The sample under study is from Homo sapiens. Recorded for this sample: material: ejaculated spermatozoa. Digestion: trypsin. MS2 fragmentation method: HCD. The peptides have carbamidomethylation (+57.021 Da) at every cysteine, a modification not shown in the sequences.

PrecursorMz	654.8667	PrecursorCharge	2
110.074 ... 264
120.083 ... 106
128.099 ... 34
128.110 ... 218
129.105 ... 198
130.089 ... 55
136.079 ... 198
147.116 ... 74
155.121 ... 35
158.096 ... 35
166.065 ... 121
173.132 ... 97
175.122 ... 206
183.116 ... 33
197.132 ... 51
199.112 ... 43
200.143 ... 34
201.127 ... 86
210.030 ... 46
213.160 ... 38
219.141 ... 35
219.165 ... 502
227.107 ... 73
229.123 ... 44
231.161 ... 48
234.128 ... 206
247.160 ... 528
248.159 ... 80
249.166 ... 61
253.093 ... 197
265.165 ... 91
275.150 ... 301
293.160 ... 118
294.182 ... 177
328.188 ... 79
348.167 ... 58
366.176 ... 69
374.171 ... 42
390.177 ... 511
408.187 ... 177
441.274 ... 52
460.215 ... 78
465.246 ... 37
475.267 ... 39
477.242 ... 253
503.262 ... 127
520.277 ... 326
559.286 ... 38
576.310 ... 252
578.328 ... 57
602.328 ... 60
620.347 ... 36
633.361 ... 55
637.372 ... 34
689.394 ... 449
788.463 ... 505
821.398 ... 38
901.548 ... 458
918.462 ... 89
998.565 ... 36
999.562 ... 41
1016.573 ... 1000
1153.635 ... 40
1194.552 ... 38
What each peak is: y5 477.24, y6 576.31, y7 689.39, y8 788.46, y9 901.55, y10 1016.57, y11 1153.64, b2 293.16, b3 408.19, b5 620.35, y5-NH3 460.22, y6-NH3 559.29, y10-H2O 998.57, b2-H2O 275.15, b3-H2O 390.18, b4-H2O 503.26, b5-H2O 602.33, a2 265.17, IV internal 213.16, HD internal 253.09, DIV internal 328.19, HDI internal 366.18, DIVL internal 441.27, HDIV internal 465.25, H immonium 110.07, y10-H2O iso1 999.56
Plausible peptides:
1. [Acetyl]-IHDIVLVGGSTR (about even)
2. [Acetyl]-IHDLVLVGGSTR (about even)
Measured neutral mass: 1307.719 Da